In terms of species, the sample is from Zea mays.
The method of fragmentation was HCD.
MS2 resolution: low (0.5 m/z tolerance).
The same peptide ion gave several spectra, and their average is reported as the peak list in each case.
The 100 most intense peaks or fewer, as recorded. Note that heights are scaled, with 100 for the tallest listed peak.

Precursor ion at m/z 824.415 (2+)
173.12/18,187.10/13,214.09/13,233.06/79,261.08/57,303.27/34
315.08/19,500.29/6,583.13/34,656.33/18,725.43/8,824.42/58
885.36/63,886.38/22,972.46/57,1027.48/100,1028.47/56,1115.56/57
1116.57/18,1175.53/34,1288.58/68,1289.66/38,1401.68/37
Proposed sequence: FVINSDSPQEVEVGK [good, 90%]
Molecular formula: C72H114N18O26; Theoretical neutral mass: 1646.8152 Da
Peak identities: 187.10 -> y2-NH3 | 303.27 -> y3 | 885.36 -> y8 | 886.38 -> y8 isotope | 972.46 -> y9 | 1288.58 -> y12 | 1289.66 -> y12 isotope | 1401.68 -> y13